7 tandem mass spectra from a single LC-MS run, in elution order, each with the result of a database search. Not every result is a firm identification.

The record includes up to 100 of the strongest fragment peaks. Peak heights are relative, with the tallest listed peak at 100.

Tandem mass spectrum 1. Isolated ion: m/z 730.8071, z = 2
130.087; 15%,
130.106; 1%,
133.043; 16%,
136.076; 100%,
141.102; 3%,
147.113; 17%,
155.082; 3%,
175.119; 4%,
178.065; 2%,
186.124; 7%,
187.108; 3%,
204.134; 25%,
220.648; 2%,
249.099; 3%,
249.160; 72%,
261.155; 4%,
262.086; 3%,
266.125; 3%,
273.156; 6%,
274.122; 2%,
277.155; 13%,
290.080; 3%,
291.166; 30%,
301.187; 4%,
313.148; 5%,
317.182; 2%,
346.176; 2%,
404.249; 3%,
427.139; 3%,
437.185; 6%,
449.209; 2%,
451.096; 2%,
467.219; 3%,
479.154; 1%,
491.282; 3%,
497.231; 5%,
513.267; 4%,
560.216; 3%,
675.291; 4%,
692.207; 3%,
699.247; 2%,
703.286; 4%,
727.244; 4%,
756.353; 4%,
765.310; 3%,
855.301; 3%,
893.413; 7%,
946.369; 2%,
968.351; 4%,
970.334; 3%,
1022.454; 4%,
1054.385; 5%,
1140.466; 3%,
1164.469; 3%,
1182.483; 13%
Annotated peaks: 130.09: y1-NH3, 133.04: immonium C(cam), 136.08: immonium Y, 147.11: y1, 186.12: y2-H2O, 187.11: y2-NH3, 204.13: y2, 249.16: a2, 266.13: int(HQ), 273.16: y3-H2O, 274.12: int(IC(cam)), 277.16: b2, 291.17: y3, 404.25: y4, 437.19: b3, 451.10: int(C(cam)E(al)H), 491.28: y5, 699.25: a5, 727.24: b5, 855.30: b6, 970.33: b7
Match: YIC(cam)EHQDSISGK and an aluminium ion in place of three protons (+23.958 Da), position not fixed by the fragments - fairly confident
From protein: Albumin (ALB, P35747)
Taxon: Equus caballus
Observed mass: 1459.600 Da

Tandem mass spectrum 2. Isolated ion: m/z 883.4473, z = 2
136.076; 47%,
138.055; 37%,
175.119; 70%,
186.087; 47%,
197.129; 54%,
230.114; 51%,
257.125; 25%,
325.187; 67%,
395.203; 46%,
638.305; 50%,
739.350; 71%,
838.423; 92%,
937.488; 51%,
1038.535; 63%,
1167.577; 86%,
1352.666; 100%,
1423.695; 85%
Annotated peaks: 136.08: immonium Y, 175.12: y1, 186.09: int(GQ), 197.13: b2-H2O, 230.11: int(TQ), 257.13: int(QAG), 325.19: b3-H2O, 395.20: y3, 638.31: y5, 739.35: y6, 838.42: y7, 937.49: y8, 1038.54: y9, 1167.58: y10, 1352.67: y12, 1423.70: y13
Match: LTQAGQETVVTGWGYR - confident
PTMs: none
Precursor mass error: +0.3 ppm
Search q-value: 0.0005
From protein: Vitamin K-dependent protein C (PROC, Q28380)
Taxon: Equus caballus
Observed mass: 1764.880 Da
Stretches of unproven order: L1-Q3, G5-Q6, G12-W13, G14-Y15

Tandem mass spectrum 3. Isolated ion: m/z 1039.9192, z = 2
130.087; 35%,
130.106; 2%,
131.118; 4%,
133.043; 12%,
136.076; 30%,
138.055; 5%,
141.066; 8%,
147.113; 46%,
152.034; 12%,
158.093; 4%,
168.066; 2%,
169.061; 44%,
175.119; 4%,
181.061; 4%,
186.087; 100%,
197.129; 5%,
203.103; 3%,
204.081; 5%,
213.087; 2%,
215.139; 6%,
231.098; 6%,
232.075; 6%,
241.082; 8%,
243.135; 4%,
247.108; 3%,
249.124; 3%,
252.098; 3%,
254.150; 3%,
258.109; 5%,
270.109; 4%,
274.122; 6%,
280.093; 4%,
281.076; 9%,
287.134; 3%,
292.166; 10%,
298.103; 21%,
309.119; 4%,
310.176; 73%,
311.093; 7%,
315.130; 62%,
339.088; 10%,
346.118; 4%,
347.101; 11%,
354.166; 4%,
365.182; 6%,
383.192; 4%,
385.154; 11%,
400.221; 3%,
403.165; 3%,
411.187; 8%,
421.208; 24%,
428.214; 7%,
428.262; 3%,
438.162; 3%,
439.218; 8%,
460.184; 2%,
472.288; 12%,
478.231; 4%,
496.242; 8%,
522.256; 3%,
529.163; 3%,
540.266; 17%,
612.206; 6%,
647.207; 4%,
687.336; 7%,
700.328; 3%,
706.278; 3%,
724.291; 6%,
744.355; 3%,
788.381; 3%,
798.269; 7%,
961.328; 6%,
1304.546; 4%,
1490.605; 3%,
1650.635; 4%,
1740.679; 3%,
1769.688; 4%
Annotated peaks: 130.09: y1-NH3, 133.04: immonium C(cam), 136.08: immonium Y, 147.11: y1, 158.09: a2, 169.06: b2-NH3, 186.09: b2, 203.10: int(TE-CO), 204.08: int(C(cam)A-CO), 213.09: int(TE-H2O), 215.14: int(EL-CO), 231.10: int(TE), 232.08: int(C(cam)A), 243.14: int(EL), 249.12: int(TF), 258.11: int(QE), 274.12: int(LC(cam)), 287.13: a3, 292.17: y2-H2O, 298.10: b3-NH3, 310.18: y2, 315.13: b3, 385.15: int(ELC(cam)-H2O), 400.22: a4, 403.17: int(ELC(cam)), 411.19: b4-NH3, 421.21: y3-H2O, 428.21: b4, 439.22: y3, 522.26: y4-H2O, 540.27: y4, 687.34: y5, 788.38: y6, 798.27: b7, 961.33: b8
Match: GQELC(cam)ADYSENTFTEYK, carrying an aluminium ion in place of three protons (+23.958 Da) at an undetermined site - fairly confident
Observed mass: 2077.824 Da

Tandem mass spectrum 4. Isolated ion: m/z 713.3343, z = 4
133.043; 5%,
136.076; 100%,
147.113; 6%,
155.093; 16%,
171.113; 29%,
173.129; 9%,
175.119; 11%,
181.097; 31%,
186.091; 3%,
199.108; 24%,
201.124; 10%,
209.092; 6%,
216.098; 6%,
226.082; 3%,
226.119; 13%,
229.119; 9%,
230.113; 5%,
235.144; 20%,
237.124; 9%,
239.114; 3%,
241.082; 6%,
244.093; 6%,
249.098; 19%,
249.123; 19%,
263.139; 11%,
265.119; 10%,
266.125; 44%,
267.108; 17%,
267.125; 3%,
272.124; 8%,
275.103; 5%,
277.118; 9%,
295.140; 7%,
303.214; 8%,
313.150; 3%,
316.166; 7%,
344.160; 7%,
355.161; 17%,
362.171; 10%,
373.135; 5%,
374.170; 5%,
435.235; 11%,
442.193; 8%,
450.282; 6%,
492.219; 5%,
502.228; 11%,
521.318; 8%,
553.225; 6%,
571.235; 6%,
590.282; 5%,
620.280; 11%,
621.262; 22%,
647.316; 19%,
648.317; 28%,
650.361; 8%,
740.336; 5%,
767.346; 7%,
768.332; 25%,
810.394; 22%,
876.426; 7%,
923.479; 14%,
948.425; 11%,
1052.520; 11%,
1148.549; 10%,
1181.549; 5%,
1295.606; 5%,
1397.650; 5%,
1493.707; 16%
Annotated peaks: 133.04: immonium C(cam), 136.08: immonium Y, 147.11: y1, 171.11: int(PT-CO), 181.10: int(PT-H2O), 199.11: int(PT), 201.12: int(VE-CO), 216.10: int(TN), 226.08: int(NE-H2O), 226.12: int(QP), 229.12: int(VE), 235.14: int(YV-CO), 237.12: int(TY-CO), 244.09: int(NE), 249.10: b2-NH3, 249.12: int(EF-CO), 263.14: int(YV), 265.12: int(TY), 266.13: b2, 277.12: int(EF), 295.14: int(PTN-H2O), 303.21: y2, 313.15: int(PTN), 344.16: int(PTY-H2O), 355.16: int(QPQ(deam)), 362.17: int(PTY), 373.14: int(NEE), 374.17: int(EFP), 442.19: int(EPTN), 450.28: y3, 492.22: b4, 521.32: y4, 571.24: int(PTNEE), 590.28: int(PTYVE), 621.26: b5, 650.36: y5, 740.34: a6, 768.33: b6, 810.39: y6, 923.48: y7, 948.43: b8-H2O, 1052.52: y8, 1295.61: y10, 1493.71: y12
Match: HQPQ(deam)EFPTYVEPTNEEIC(cam)EAFRK - fairly confident / HQ(deam)PQEFPTYVEPTNEEIC(cam)EAFRK - doubtful
The fragments leave the site open.
PTMs: deamidation on Q4 and carbamidomethylation on C18
Precursor mass error: +4.0 ppm
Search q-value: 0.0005
From protein: Vitamin D-binding protein (GC, F6T0P6)
Taxon: Equus caballus
Observed mass: 2849.308 Da
Stretches of unproven order: H1-Q2, P3-Q4, P7-E11, P12-T13, N14-E15

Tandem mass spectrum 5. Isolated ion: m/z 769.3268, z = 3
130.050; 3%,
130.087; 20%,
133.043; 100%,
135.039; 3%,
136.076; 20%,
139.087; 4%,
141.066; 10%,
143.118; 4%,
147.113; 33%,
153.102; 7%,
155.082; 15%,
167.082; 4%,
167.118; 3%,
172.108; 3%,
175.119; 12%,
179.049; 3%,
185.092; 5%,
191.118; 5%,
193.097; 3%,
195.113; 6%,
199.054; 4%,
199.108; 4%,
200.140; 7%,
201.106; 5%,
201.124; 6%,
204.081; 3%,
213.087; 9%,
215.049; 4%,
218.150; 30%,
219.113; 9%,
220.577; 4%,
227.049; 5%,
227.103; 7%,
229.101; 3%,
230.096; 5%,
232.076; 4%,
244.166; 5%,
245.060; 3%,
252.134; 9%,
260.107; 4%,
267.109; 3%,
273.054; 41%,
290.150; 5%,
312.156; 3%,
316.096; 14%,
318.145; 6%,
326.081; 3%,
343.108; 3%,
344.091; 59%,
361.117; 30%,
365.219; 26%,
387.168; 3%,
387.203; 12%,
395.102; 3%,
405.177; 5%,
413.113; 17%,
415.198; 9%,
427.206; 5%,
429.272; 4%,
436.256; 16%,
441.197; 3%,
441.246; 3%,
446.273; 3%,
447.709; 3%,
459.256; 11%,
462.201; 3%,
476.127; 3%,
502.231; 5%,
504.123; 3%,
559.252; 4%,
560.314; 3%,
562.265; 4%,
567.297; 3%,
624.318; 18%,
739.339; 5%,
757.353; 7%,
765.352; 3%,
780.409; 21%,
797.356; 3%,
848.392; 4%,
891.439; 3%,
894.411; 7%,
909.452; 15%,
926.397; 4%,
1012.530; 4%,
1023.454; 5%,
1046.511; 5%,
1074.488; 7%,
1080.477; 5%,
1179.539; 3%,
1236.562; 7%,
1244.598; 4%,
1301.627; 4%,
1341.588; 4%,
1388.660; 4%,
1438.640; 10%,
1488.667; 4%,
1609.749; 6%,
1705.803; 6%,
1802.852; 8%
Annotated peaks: 130.09: y1-NH3, 133.04: immonium C(cam), 136.08: immonium Y, 147.11: y1, 155.08: int(PG), 167.12: int(PP-CO), 191.12: int(AF-CO), 195.11: int(PP), 199.11: int(PT), 200.14: y2-H2O, 201.12: y2-NH3, 204.08: int(AC(cam)-CO), 218.15: y2, 219.11: int(AF), 232.08: int(AC(cam)), 245.06: a2, 252.13: int(PPG), 260.11: int(GMA), 267.11: int(HE), 273.05: b2, 290.15: int(AFA), 316.10: a3, 318.15: int(PGY), 326.08: b3-H2O, 343.11: int(EAC(cam)-H2O), 344.09: b3, 361.12: int(EAC(cam)), 365.22: y3, 405.18: int(PGYS), 415.20: int(PPGY), 436.26: y4, 462.20: int(PGYSG), 476.13: a4, 502.23: int(PPGYS), 504.12: b4, 559.25: int(PPGYSG), 567.30: y5, 624.32: y6, 780.41: y8, 891.44: y9-H2O, 909.45: y9, 1046.51: y10, 1301.63: y13, 1388.66: y14, 1705.80: y17, 1802.85: y18
Match: C(pyrocam)EAC(cam)PPGYSGPTHEGVGMAFAK - leaning
Observed mass: 2304.959 Da

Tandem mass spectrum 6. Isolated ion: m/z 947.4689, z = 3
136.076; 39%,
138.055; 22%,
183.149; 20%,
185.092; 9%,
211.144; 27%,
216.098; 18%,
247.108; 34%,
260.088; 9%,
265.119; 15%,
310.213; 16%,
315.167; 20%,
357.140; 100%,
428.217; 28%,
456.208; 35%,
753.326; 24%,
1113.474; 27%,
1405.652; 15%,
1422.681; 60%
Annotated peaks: 136.08: immonium Y, 183.15: int(LP-CO), 185.09: int(PS), 211.14: int(LP), 216.10: int(SQ), 247.11: b2-H2O, 260.09: int(SGD), 265.12: b2, 310.21: int(VPL), 315.17: int(SQV), 357.14: int(PSGD), 456.21: int(PSGDV), 753.33: y7, 1113.47: y10, 1405.65: y13-NH3, 1422.68: y13
Match: YTASSQVLLPSGDVPLVC(cam)TVN(-nh3)HSNGNK - doubtful / YTASSQVLLPSGDVPLVC(cam)TVNHSN(-nh3)GNK - doubtful / YTASSQVLLPSGDVPLVC(cam)TVNHSNGN(-nh3)K - doubtful
The fragments leave the site open.
Observed mass: 2839.385 Da

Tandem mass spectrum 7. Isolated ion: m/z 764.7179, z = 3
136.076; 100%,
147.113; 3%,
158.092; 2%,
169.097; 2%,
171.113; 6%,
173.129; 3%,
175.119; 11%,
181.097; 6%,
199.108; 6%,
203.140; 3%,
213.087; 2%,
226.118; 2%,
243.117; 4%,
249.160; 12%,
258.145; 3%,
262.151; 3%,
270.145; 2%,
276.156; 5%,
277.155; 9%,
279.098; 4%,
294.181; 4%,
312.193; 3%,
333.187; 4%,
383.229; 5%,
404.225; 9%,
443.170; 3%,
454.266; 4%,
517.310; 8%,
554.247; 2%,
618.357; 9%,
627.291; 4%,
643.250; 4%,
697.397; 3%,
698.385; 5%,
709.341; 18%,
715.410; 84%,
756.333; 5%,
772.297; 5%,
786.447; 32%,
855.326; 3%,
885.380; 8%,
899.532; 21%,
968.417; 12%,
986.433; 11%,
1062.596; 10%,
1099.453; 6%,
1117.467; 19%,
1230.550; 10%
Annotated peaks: 136.08: immonium Y, 158.09: y1-NH3, 169.10: int(AP), 171.11: int(PT-CO), 175.12: y1, 181.10: int(PT-H2O), 199.11: int(PT), 226.12: int(PQ), 249.16: int(LY-CO), 262.15: y2, 270.15: int(APT), 277.16: int(LY), 294.18: int(PTL-H2O), 312.19: int(PTL), 333.19: y3, 383.23: int(LAPT), 404.23: y4, 443.17: int(PQGC(cam)), 454.27: int(PTLAA), 517.31: y5, 618.36: y6, 627.29: b6, 643.25: int(PQGC(cam)AE), 697.40: y7-H2O, 698.39: y7-NH3, 715.41: y7, 756.33: b7, 786.45: y8, 885.38: b8, 899.53: y9, 968.42: b9-H2O, 986.43: b9, 1062.60: y10, 1099.45: b10-H2O, 1117.47: b10, 1230.55: b11
Match: LPQGC(cam)AEQ(deam)TMLYLAPTLAASR - confident
PTMs: carbamidomethylation on C5 and deamidation on Q8
Precursor mass error: +1.3 ppm
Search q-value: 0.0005
From protein: C4a anaphylatoxin (LOC100059239, A0A9L0R7H5)
Taxon: Equus caballus
Observed mass: 2291.132 Da
Stretches of unproven order: L1-A6

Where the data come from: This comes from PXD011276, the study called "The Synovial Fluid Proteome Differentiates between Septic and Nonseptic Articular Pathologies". Origin (species): Equus caballus. The study profiles the equine synovial fluid proteome to find protein markers that separate septic from non-septic joint disease, and osteoarthritis from osteochondrosis. Synovial fluid from clinically diagnosed horses and from healthy abattoir joints was compared by label-free quantitative proteomics. The runs here cover the healthy, osteoarthritis and osteochondrosis groups. Sample details: material: synovial fluid; health: healthy; collection: post mortem, abattoir; extract: ProteoMiner low-abundance protein enrichment, on-bead tryptic digest. The proteins underwent trypsin digestion. Data acquired on Q Exactive.